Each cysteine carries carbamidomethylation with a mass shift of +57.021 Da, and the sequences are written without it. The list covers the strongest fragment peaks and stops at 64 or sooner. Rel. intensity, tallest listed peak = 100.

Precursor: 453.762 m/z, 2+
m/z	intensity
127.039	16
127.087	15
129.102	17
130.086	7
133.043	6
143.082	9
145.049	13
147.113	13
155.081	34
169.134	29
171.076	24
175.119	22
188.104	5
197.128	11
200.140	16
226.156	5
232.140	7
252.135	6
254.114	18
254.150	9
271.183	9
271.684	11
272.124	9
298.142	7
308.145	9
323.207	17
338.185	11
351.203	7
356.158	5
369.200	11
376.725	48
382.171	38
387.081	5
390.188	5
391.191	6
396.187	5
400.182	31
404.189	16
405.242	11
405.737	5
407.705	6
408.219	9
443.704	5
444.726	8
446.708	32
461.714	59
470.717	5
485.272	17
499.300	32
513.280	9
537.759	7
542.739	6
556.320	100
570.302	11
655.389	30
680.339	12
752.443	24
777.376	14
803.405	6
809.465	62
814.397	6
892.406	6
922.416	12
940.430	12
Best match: PGPVGPAGVR (prob. 0.99)
PTMs: none
Theoretical neutral mass: 905.5083 Da
Explained intensity: 39%
Bonds covered: 6 of 9
Source protein: Collagen alpha-2(I) chain (Col1a2, P02466)
Taxon: Rattus norvegicus
Precursor neutral mass: 905.509 Da
Specificity: one end was not made by the enzyme
Identified fragments: y6 (556.320) | y9 (809.465) | y8++ (376.725) | b2 (155.081) | y5 (499.300) | y7 (655.389) | y8 (752.443) | y1 (175.119) | a4 (323.207) | a2 (127.087) | internal-GPV (254.150) | b4 (351.203) | b3 (252.135)

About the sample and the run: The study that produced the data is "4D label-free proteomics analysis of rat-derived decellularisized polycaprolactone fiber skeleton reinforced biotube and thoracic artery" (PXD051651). Origin (species): Rattus norvegicus. The sample: material: decellularized polycaprolactone fiber reinforced biotube. Digestion protease: trypsin. Precursors were fragmented using HCD; instrument: Orbitrap Fusion.